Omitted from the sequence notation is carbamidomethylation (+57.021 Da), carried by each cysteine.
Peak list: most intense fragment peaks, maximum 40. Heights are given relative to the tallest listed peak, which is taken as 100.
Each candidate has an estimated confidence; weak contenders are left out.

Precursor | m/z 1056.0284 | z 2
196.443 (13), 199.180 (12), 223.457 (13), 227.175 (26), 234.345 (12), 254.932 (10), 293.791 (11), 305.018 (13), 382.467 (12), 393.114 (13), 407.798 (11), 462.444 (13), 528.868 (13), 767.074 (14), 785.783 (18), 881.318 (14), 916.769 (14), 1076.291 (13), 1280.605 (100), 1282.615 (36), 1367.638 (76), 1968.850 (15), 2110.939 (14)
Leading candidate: LLETSTVSPETTNAYGNSVK
Reliability: 60%
Alternative assignments: none of these, probability 40%
Explained peaks:
196.443 13 none
199.180 12 a2
223.457 13 none
227.175 26 b2
234.345 12 none
254.932 10 none
293.791 11 none
305.018 13 none
382.467 12 none
393.114 13 none
407.798 11 none
462.444 13 none
528.868 13 none
767.074 14 none
785.783 18 none
881.318 14 none
916.769 14 none
1076.291 13 none
1280.605 100 y12
1282.615 36 none
1367.638 76 y13
1968.850 15 none
2110.939 14 none

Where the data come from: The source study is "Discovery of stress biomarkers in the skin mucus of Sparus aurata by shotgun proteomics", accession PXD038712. The sample was sourced from Sparus aurata. The enzyme used for digestion was trypsin. Instrument = Q Exactive.